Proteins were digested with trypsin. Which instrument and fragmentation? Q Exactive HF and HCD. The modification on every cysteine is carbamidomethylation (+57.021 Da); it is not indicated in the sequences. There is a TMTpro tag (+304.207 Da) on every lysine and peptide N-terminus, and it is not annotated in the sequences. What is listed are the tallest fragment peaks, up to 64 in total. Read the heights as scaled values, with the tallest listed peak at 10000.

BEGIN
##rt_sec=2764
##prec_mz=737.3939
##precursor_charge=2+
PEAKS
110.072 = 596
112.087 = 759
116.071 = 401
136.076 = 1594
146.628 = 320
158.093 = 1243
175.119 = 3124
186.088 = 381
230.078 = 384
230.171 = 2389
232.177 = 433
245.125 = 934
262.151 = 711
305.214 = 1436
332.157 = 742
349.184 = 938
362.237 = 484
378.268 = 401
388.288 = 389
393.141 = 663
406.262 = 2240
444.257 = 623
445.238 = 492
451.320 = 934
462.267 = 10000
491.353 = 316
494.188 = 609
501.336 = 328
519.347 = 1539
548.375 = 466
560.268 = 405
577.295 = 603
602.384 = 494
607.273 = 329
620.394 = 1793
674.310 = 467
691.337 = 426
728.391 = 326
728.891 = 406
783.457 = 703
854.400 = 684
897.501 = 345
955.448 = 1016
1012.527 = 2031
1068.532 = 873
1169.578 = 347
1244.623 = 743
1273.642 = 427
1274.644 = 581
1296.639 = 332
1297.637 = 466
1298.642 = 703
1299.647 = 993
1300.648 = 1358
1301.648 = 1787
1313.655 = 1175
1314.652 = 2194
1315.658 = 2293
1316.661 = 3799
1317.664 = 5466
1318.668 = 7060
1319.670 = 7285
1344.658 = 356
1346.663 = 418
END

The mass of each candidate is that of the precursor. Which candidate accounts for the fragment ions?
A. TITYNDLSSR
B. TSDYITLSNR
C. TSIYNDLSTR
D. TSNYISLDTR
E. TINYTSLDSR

Best fit: A
b and y ions matched: 15 for A, 3 for B, 3 for C, 3 for D and 8 for E.

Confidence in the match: 99%
Labelled peaks: 112.087 Imm-R-NH3, 136.076 Imm-Y, 158.093 y1-NH3+, 175.119 y1+, 230.078 internal ND, 245.125 y2-NH3+, 262.151 y2+, 305.214 tag ion, 332.157 y3-NH3+, 349.184 y3+, 378.268 a1+, 393.141 internal YND, 406.262 b1+, 444.257 y4-H2O+, 445.238 y4-NH3+, 462.267 y4+, 491.353 a2+, 494.188 internal TYND, 501.336 b2-H2O+, 519.347 b2+, 560.268 y5-NH3+, 577.295 y5+, 602.384 b3-H2O+, 620.394 b3+, 674.310 y6-NH3+, 691.337 y6+, 728.391 parent-H2O++, 728.891 parent-NH3++, 783.457 b4+, 854.400 y7+, 897.501 b5+, 955.448 y8+, 1012.527 b6+, 1068.532 y9+